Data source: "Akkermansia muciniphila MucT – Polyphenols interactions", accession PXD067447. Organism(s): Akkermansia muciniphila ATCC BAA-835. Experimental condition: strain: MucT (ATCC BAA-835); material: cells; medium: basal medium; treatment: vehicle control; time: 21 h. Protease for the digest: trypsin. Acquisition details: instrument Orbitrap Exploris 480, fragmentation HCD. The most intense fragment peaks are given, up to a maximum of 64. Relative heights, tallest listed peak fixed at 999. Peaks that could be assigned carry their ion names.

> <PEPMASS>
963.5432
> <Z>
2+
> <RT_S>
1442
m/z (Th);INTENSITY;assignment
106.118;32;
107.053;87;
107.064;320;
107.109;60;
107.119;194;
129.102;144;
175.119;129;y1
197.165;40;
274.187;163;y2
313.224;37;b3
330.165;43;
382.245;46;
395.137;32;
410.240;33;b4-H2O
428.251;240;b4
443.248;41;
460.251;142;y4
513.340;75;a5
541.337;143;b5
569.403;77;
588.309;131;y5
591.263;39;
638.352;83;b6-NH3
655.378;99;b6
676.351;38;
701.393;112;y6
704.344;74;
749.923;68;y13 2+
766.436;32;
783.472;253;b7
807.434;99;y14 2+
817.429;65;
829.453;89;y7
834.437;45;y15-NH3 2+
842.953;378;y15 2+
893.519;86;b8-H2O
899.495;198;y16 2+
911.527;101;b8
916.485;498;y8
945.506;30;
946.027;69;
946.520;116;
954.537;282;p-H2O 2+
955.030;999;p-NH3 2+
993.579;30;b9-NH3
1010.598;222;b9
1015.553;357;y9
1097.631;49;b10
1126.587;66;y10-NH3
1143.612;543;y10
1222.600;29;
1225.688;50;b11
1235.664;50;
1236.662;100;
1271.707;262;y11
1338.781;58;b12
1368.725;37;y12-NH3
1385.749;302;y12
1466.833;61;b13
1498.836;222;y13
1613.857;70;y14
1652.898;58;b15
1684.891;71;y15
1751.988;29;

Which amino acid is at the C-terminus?
R = arginine.

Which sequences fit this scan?
1) KIADLNKQVSQLQGEVR: secure, 99%

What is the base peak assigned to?
m/z: 955.030 | Ion: p-NH3 2+ | Description: the whole peptide after loss of ammonia